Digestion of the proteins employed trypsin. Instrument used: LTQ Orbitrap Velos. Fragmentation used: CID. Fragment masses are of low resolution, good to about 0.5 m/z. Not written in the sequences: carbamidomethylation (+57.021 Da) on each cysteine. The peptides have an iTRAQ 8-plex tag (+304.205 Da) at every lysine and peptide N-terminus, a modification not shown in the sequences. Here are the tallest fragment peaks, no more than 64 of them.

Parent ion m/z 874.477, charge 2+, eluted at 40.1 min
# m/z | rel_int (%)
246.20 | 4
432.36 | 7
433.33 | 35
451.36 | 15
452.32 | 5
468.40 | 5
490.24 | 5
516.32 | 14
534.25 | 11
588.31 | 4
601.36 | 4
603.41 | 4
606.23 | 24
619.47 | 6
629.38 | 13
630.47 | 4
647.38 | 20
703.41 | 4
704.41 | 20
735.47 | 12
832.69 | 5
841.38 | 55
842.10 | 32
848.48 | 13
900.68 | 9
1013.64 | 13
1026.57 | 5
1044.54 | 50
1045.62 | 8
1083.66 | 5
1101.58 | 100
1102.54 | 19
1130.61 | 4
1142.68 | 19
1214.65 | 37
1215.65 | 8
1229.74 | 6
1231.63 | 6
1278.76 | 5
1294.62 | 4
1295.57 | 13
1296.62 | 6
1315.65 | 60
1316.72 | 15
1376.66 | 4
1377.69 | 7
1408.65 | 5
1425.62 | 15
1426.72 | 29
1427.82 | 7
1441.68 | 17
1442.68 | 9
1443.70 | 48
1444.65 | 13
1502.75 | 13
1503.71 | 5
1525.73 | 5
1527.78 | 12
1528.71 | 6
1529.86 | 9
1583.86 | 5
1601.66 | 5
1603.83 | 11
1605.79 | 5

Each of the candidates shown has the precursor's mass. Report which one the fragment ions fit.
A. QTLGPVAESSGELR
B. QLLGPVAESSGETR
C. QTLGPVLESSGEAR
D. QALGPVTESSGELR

C

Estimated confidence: 99%
Labelled peaks: 246.20: y2+ | 432.36: y4+ | 606.23: y6+ | 735.47: y7+ | 848.48: y8+ | 1044.54: y10+ | 1101.58: y11+ | 1214.65: y12+ | 1315.65: y13+ | 433.33: b1+ | 534.25: b2+ | 647.38: b3+ | 704.41: b4+ | 900.68: b6+ | 1013.64: b7+ | 1142.68: b8+ | 1229.74: b9+ | 1502.75: b12+ | 588.31: y6-H2O+ | 1026.57: y10-H2O+ | 1083.66: y11-H2O+ | 516.32: b2-H2O+ | 629.38: b3-H2O+ | 619.47: a3+ | 1045.62: y10+ isotope | 1102.54: y11+ isotope | 1215.65: y12+ isotope | 1503.71: b12+ isotope